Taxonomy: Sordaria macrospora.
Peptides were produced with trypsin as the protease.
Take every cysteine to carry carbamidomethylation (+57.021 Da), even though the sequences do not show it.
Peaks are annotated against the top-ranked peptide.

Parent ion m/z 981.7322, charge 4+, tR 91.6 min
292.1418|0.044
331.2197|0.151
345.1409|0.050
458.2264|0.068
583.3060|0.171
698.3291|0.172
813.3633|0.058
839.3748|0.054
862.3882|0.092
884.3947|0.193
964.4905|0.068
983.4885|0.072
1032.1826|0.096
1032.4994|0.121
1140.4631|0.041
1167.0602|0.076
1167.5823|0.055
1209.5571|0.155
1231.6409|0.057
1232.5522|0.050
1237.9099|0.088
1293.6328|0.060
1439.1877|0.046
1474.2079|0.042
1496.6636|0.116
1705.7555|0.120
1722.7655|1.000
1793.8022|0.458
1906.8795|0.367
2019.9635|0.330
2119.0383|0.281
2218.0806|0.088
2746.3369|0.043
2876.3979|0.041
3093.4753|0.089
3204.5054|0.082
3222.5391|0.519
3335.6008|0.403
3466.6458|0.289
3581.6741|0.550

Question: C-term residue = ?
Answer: Arginine [R].

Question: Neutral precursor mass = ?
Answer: A neutral mass of 3922.900 Da follows from (m/z − 1.00728) × 4.

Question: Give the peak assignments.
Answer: 331.2197: y2 +RR; 583.3060: y4 +HD; 698.3291: y5 +D; 813.3633: y6 +D; 884.3947: y7 +A; 1209.5571: y10 +PLD; 1496.6636: y13 +TGE; 1722.7655: y15 +PE; 1793.8022: y16 +A; 1906.8795: y17 +L; 2019.9635: y18 +I; 2119.0383: y19 +V; 2218.0806: y20 +V; 1167.0602: y21++ +D; 2746.3369: y25; 3093.4753: y28 +FAE; 3222.5391: y29 +E; 3335.6008: y30 +L; 3466.6458: y31 +M; 3581.6741: y32 +D; 458.2264: b4; 1293.6328: b24++; 1705.7555: y15-NH3; 3204.5054: y29-H2O; 345.1409: int. TQD

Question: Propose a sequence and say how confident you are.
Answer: LTQDMLEFAEEGVKDVVILAPETGEPLDADDHDRR
Estimated confidence: 99%